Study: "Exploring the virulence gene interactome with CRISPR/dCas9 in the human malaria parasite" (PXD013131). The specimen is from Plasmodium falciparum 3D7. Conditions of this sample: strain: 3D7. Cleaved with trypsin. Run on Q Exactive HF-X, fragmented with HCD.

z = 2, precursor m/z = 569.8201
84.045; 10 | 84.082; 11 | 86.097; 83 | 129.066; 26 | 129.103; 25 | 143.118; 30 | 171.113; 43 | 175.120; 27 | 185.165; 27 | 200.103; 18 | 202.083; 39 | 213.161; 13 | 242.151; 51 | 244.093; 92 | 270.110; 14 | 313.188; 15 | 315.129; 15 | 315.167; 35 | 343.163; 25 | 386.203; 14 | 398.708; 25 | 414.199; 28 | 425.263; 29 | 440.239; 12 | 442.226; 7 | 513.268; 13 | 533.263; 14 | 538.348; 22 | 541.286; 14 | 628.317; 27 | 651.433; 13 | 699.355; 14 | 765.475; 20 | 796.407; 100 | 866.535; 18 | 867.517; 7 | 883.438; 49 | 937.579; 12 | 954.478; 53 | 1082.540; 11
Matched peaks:
y1: 175.12
y3: 425.26
y4: 538.35
y5: 651.43
y6: 765.48
b2: 202.08
imm. L/I: 86.10
Proposed peptide: SNATNLIHIR
Certainty: secure
Error: +0.2 ppm
Matched intensity: 21%
Cleavages seen: 6 of 9
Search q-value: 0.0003
Protein: Translation initiation factor SUI1, putative (PF3D7_1243600, Q8I4Z4)
Protein positions: 27-36
Precursor neutral mass: 1137.626 Da
Order taken from the database: S1-N2, A3-T4, H8-I9